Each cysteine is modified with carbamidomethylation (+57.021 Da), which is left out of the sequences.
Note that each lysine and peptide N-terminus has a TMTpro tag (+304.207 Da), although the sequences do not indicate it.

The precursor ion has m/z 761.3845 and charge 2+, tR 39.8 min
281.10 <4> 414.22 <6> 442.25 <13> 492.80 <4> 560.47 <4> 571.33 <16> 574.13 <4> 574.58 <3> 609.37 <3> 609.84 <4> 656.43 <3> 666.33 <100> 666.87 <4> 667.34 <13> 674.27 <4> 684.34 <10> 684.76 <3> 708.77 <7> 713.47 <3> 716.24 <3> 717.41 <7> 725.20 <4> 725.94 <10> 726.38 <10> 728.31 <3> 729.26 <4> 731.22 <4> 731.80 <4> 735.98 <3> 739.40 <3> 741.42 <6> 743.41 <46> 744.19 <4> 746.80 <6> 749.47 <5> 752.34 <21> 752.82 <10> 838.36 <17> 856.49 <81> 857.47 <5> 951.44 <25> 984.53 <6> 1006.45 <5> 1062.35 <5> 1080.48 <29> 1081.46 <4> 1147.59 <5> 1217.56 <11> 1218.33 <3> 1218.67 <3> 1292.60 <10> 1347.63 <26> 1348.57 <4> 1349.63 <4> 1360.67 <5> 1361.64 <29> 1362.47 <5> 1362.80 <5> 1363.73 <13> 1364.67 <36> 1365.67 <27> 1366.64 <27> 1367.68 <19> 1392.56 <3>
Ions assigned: {"y6": 666.33, "b5": 856.49, "y10": 1080.48, "b10": 1347.63, "y9": 951.44, "precursor-H2O 2+": 752.34, "y8": 838.36, "b2": 571.33, "b1": 442.25, "b3": 684.34, "b7": 984.53, "a1": 414.22, "b4": 741.42, "b5 isotope": 857.47, "b8": 1147.59, "y10 isotope": 1081.46, "b10 isotope": 1348.57, "y5": 609.37, "a3": 656.43, "a4": 713.47}
Rank 1: HELGDGAYAER (secure, 99%)
Precursor error: +0.0 ppm | Explained intensity: 49% | Protein match: Galactokinase (galK, A0A291QA35) | Position in protein: 218-228 | Organism: Streptomyces formicae | Observed mass: 1520.754 Da | Order not shown by the fragments: A9-E10

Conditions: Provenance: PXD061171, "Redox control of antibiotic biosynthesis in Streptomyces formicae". The biological source of the sample is Streptomyces formicae. Experimental condition: material: whole-cell biomass; medium: SFM agar; time: 5 days growth. Proteolysis was carried out with trypsin. Data were collected with CID fragmentation on Orbitrap Eclipse. Fragments were measured at unit resolution, so match them within 0.5 m/z.